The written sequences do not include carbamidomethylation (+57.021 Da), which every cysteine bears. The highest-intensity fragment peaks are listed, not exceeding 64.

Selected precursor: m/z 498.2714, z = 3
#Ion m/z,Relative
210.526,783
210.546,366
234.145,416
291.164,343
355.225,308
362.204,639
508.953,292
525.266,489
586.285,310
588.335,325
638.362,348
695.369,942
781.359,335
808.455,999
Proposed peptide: DSGINVVIGLYAGSK (very strong)
Elemental formula: C66H109N17O22
Calculated monoisotopic mass: 1491.7933 Da
Bond coverage: 7 of 14
Protein match: Ketol-acid reductoisomerase (NADP(+)) (ilvC, B1XL20)
Protein positions: 38-52
Observed mass: 1491.792 Da
Fragment ions:
y2 234.145
y3 291.164
y4 362.204
y5 525.266
b6 586.285
y7 695.369
y8 808.455

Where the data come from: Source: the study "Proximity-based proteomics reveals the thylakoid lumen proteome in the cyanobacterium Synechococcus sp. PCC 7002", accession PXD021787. Species in the dataset: Synechococcus sp. and Picosynechococcus sp. PCC 7002. Recorded for this sample: strain: PCC 7002; material: cells; medium: A+ medium, 37 °C, continuous light; treatment: biotin-phenol 2.5 mM 30 min then H2O2 10 mM 1 min (APEX2 labelling); extract: streptavidin enrichment of biotinylated proteins, on-bead trypsin digest. Protein digestion was performed with trypsin. Tandem mass spectra were obtained on Q Exactive HF-X. Fragment m/z values are singly charged equivalents where a charge could be assigned, and as recorded otherwise.